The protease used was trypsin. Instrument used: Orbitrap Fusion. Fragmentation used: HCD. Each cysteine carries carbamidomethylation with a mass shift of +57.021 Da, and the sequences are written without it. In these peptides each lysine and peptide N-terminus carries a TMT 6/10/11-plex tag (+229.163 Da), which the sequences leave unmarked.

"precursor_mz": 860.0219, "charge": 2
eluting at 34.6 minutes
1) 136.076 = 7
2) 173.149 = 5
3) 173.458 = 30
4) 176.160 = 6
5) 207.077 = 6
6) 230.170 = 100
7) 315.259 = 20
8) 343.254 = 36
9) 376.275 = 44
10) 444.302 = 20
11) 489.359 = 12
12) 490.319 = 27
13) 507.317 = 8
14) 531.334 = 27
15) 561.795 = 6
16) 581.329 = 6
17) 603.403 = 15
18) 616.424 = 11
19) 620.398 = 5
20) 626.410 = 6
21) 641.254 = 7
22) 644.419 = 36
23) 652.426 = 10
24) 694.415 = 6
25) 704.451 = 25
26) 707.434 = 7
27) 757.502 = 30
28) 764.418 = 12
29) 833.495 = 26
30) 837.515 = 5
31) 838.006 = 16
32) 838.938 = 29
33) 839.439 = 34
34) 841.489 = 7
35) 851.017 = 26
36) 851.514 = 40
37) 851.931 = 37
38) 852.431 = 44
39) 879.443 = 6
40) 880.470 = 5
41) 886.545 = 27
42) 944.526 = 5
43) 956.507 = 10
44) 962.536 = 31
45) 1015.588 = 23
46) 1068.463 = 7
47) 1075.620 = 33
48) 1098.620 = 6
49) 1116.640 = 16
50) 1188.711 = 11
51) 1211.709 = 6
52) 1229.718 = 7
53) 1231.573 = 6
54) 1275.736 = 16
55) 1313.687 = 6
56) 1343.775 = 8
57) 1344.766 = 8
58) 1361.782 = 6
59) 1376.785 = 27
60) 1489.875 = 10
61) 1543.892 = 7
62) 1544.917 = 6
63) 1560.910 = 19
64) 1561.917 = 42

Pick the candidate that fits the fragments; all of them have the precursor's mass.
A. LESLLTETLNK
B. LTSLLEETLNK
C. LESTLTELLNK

B.

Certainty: confident
Fragment annotation:
230.17 cleaved tag
376.28 y(1)
851.51 precursor-NH3 2+
644.42 b(4)
343.25 b(1)
1075.62 y(7)
962.54 y(6)
757.50 b(5)
1376.79 y(10)
531.33 b(3)
886.55 b(6)
490.32 y(2)
851.02 precursor-H2O 2+
833.50 y(5)
704.45 y(4)
1015.59 b(7)
444.30 b(2)
315.26 a(1)
1275.74 y(9)
1116.64 b(8)
603.40 y(3)
1188.71 y(8)
616.42 a(4)
1343.78 b(10)
1229.72 b(9)
1211.71 b(9)-H2O
1098.62 b(8)-H2O
626.41 b(4)-H2O
944.53 y(6)-H2O